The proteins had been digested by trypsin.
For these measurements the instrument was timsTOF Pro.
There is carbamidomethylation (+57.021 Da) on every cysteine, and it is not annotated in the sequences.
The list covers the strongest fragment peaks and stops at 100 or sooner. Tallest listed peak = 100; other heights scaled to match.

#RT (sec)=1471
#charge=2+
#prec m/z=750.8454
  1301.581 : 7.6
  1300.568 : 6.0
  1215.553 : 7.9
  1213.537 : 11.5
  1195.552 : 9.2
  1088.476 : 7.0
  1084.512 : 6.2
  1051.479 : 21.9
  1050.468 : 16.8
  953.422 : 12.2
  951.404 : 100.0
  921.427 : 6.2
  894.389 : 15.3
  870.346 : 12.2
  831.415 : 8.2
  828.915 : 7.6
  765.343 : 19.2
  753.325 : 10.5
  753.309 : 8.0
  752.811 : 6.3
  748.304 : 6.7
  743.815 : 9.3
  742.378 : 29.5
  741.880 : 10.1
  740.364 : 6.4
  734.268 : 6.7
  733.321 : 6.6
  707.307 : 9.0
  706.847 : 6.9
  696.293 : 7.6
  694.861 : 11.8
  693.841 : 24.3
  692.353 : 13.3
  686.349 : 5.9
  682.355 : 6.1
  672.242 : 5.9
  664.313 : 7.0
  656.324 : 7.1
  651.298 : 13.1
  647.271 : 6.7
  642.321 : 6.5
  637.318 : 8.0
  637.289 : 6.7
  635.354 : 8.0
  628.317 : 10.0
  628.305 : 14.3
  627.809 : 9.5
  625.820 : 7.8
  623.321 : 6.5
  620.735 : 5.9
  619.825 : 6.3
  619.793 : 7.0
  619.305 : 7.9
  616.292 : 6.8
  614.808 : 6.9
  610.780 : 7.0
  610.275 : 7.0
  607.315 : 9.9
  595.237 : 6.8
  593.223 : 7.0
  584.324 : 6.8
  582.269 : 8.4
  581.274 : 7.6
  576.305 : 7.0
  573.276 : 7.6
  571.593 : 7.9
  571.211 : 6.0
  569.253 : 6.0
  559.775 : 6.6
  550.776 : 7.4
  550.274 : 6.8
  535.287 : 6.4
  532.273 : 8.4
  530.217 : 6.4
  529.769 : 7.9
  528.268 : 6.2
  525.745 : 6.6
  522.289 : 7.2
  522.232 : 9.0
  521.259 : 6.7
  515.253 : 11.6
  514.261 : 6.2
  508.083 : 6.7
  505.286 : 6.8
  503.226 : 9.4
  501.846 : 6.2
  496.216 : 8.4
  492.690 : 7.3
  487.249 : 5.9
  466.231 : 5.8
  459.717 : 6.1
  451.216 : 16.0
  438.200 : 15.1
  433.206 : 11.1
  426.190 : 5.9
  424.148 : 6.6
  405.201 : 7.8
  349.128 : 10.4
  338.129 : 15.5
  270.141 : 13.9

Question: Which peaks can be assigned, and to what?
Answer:
  651.298 y5
  765.343 y6
  894.389 y7
  951.404 y8
  525.745 y9 2+
  1213.537 y10
  1300.568 y11
  451.216 b4
  550.274 b5
  921.427 b9
  1050.468 b10
  270.141 b3-H2O
  433.206 b4-H2O
  532.273 b5-H2O
  522.289 a5
  1051.479 b10 iso1
  1301.581 y11 iso1

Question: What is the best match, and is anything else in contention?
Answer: ISSYVGENAEFER
Confidence: 99%
Alternatives: none

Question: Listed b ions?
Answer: b4, b5, b9 and b10.

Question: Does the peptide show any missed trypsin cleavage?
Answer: No missed sites.

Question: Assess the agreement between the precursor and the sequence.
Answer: Theory gives m/z 750.8519; the error is then -8.7 ppm.